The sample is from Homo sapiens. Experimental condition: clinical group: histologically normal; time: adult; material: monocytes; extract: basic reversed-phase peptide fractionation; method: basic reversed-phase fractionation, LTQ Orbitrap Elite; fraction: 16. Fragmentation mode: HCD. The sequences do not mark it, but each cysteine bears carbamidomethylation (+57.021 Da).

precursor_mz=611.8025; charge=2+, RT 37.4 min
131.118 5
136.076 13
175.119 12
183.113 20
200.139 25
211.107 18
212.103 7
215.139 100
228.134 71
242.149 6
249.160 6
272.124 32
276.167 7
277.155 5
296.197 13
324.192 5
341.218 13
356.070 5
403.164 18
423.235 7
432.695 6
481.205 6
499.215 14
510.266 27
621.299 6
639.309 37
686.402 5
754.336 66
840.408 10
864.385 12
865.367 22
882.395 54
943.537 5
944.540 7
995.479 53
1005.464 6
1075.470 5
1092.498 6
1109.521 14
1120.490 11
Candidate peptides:
- LNLQDESFTR (prob. 90%)
Modified residues: none | Formula: C52H83N15O19 | Mass error: -7.0 ppm | Matched intensity: 61% | Cleavages seen: 9 of 9 | Protein match: Prohibitin-2 (PHB2, Q99623) | Protein's organism: Homo sapiens
Peak annotations:
131.118 5 unknown
136.076 13 unknown
175.119 12 y1
183.113 20 unknown
200.139 25 a2
211.107 18 b2-NH3
212.103 7 unknown
215.139 100 unknown
228.134 71 b2
242.149 6 internal LQ
249.160 6 unknown
272.124 32 unknown
276.167 7 y2
277.155 5 unknown
296.197 13 unknown
324.192 5 b3-NH3
341.218 13 b3
356.070 5 unknown
403.164 18 unknown
423.235 7 y3
432.695 6 y7-H2O 2+
481.205 6 unknown
499.215 14 unknown
510.266 27 y4
621.299 6 y5-H2O
639.309 37 y5
686.402 5 unknown
754.336 66 y6
840.408 10 unknown
864.385 12 y7-H2O
865.367 22 y7-NH3
882.395 54 y7
943.537 5 unknown
944.540 7 unknown
995.479 53 y8
1005.464 6 unknown
1075.470 5 unknown
1092.498 6 y9-NH3
1109.521 14 y9
1120.490 11 unknown